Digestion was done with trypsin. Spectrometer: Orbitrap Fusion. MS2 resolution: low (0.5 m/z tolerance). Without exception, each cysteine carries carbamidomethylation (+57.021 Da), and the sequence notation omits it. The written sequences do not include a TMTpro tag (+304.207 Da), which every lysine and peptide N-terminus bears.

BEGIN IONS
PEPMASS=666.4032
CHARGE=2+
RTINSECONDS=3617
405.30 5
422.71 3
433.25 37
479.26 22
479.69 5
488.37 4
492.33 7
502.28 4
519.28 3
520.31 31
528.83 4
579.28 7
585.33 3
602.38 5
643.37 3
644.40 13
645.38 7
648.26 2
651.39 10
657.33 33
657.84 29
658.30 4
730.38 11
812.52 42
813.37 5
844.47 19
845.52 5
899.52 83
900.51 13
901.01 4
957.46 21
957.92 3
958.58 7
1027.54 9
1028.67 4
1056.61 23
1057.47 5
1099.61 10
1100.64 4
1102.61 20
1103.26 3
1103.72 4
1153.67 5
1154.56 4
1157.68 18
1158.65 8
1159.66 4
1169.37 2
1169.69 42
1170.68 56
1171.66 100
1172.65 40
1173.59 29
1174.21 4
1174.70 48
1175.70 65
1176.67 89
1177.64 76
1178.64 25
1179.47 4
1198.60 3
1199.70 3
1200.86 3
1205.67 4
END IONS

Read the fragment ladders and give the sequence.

The 2+ precursor ion, m/z 666.4032, has neutral mass 1330.792 Da.

y ladder, read from the C-terminal end, beginning with water plus a proton (19.018):
y? 488.37: +469.35 = an open gap
y? 602.38: +114.01 = N
y? 812.52: +210.14 = a gap that could be L/I + P
y? 899.52: +87.00 = S
Final y -> MH+: 432.28 = Q with the terminal +304.21

b ladder, starting at 1.007 for a proton, read from the N-terminus:
b1 433.25: +432.24 = Q with the terminal +304.21
b2 520.31: +87.06 = S
b4 730.38: +210.07 = a gap that could be L/I + P
b5 844.47: +114.09 = N
b6 957.46: +112.99 = L/I
b7 1056.61: +99.15 = V
b8 1157.68: +101.07 = T
Delta (MH+ - H2O - last b): 156.11 = R

The steps fix QS[210.07]NLVTR, where a mass stands for residues that they leave open. Read L as L or I.

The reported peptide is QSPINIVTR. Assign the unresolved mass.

PI accounts for the 210.07 gap (calc. 210.137).
Its calculated mass is 1330.789 Da, and the precursor gives 1330.792.

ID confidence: 99%
Peak assignments:
405.30 a1
433.25 b1
488.37 y4
492.33 a2
502.28 b2-18
520.31 b2
585.33 y5-17
602.38 y5
657.33 parent-18^2
730.38 b4
812.52 y7
813.37 y7 isotope
844.47 b5
845.52 b5 isotope
899.52 y8
900.51 y8 isotope
957.46 b6
1056.61 b7
1057.47 b7 isotope
1157.68 b8
1158.65 b8 isotope